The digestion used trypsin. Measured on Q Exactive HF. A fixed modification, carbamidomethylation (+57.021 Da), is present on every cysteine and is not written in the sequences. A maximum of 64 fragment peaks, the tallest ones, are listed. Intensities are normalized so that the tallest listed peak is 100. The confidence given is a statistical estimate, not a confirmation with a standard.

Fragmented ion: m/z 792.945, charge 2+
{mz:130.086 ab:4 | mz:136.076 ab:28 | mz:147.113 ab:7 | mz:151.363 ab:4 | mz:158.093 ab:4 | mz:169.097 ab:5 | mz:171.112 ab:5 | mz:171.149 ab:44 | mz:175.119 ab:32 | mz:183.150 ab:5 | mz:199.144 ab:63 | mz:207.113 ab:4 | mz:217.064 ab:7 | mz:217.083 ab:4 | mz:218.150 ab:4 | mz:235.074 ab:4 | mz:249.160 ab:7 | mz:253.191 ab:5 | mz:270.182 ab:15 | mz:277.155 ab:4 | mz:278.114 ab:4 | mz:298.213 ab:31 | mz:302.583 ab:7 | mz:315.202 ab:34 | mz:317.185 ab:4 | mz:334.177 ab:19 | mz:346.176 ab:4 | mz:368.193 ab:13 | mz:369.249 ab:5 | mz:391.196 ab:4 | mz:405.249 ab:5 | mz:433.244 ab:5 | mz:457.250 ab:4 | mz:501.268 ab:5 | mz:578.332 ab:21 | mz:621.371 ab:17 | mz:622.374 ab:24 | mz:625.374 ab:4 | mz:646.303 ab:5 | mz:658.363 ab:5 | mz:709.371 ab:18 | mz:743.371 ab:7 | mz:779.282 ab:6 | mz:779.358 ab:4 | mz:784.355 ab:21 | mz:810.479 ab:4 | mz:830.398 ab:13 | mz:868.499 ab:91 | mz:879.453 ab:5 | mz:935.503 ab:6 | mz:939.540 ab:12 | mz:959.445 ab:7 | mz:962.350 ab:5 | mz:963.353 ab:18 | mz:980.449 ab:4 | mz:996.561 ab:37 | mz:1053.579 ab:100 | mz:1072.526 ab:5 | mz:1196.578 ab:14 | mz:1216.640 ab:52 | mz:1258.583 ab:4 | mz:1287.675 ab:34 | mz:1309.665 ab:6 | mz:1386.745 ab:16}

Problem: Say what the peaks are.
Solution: {"imm. Y": 136.076, "y(1)-NH3": 158.093, "AP internal": 169.097, "VA internal": 171.112, "a(2)": 171.149, "y(1)": 175.119, "b(2)": 199.144, "VVA internal": 270.182, "YGG internal": 278.114, "b(3)": 298.213, "VAY internal": 334.177, "b(4)": 369.249, "VAYG internal": 391.196, "VVAY internal": 433.244, "y(5)": 658.363, "y(7)": 868.499, "y(8)": 939.540, "y(9)": 996.561, "y(10)": 1053.579, "y(11)": 1216.640, "y(12)": 1287.675, "y(13)": 1386.745}

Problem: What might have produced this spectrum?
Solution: VVVAYGGAPINQQLR
Assignment confidence: 0.99
Next best: none close

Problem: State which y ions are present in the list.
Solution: y1, y5, y7, y8, y9, y10, y11, y12 and y13.